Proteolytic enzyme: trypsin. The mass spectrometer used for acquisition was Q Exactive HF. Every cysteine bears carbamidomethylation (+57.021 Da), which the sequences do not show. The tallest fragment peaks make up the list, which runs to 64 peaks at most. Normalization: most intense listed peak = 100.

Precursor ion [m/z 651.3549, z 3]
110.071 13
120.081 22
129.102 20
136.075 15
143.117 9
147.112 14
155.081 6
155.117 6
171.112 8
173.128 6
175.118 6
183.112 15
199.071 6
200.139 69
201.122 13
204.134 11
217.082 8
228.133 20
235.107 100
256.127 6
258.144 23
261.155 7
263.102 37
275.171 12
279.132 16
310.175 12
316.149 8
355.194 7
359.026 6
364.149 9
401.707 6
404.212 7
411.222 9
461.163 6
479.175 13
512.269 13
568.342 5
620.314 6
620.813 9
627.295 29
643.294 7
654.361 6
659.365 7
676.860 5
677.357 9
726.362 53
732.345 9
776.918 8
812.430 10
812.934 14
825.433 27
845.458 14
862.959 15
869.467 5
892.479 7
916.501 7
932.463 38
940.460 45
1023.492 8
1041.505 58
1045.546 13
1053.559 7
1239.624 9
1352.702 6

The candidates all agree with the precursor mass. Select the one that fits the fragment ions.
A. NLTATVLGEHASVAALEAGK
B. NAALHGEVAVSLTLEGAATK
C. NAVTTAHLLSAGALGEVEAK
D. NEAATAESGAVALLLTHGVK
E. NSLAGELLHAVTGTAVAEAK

Option: A; peptide: NLTATVLGEHASVAALEAGK. The counts of b and y ions that match are 16 for A, 1 for B, 1 for C, 2 for D and 1 for E.

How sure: 0.99
Interpreted peaks:
- a2, 200.139
- y3-17, 258.144
- y1-18, 129.102
- b2, 228.133
- y18^2+, 862.959
- y9, 845.458
- y1, 147.112
- y17^2+ isotope, 812.934
- imm. H, 110.071
- y3, 275.171
- y2, 204.134
- y17^2+, 812.430
- y13, 1239.624
- y14^2+ isotope, 677.357
- y16^2+, 776.918
- y11, 1053.559
- y7, 659.365
- y4, 404.212
- y10, 916.501
- y13^2+, 620.314
- y14, 1352.702
- y14^2+, 676.860